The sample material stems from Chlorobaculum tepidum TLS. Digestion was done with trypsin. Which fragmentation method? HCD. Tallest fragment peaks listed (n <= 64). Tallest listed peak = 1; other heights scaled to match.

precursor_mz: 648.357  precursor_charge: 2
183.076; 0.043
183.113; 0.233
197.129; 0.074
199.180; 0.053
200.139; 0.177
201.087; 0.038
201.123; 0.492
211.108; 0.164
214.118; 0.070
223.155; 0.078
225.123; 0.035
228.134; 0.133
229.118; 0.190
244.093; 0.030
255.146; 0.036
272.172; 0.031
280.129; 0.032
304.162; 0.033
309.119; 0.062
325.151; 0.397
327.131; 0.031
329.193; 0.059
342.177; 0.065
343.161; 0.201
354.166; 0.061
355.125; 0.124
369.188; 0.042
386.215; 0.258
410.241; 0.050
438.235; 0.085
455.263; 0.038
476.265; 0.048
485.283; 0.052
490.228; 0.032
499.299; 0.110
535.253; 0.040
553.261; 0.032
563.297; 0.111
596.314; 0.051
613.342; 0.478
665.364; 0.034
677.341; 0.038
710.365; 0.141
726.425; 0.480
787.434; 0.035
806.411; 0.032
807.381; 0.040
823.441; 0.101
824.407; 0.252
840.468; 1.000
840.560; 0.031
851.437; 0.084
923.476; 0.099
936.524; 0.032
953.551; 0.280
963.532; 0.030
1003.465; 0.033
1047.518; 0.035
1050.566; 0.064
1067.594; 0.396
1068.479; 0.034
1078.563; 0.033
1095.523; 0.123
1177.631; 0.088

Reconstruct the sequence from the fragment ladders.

Taking the precursor at m/z 648.357 with its charge of 2+, we get a neutral mass of 1294.699 Da.

y series from the C-terminal end, starting value H2O + H+ (19.018):
y2 272.172: +253.154 = possibly P + R
y3 329.193: +57.021 = G
y4 386.215: +57.022 = G
y5 499.299: +113.084 = L/I
y6 613.342: +114.043 = N
y7 726.425: +113.083 = L/I
y8 840.468: +114.043 = N
y9 953.551: +113.083 = L/I
y10 1067.594: +114.043 = N
Spacing between the final y ion and MH+: 228.11 = possibly D + L/I, or E + V, or M + P

Reading from the N-terminal end, the b series starts at a proton (1.007):
b2 229.118: +228.111 = possibly D + L/I, or E + V, or M + P
b3 343.161: +114.043 = N

Reading, N- to C-terminus: <gap 228.111>NLNLNLGG<gap 253.154> (unresolved stretches are given as masses). Each L may be isoleucine.

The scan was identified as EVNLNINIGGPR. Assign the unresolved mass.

228.111 Da is EV, whose residues add up to 228.111.
253.154 Da is PR, whose residues add up to 253.154.
Peptide mass: 1294.699 Da (calculated).

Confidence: almost certain, 99%
Ion assignments:
272.172	y2
329.193	y3
386.215	y4
499.299	y5
613.342	y6
726.425	y7
840.468	y8
953.551	y9
1067.594	y10
229.118	b2
343.161	b3
255.146	y2-NH3
369.188	y4-NH3
596.314	y6-NH3
823.441	y8-NH3
936.524	y9-NH3
1050.566	y10-NH3
211.108	b2-H2O
325.151	b3-H2O
438.235	b4-H2O
553.261	b5-NH3
665.364	b6-H2O
201.123	a2
200.139	int NL-CO
214.118	int VN
228.134	int NL
342.177	int NLN
455.263	int NLNI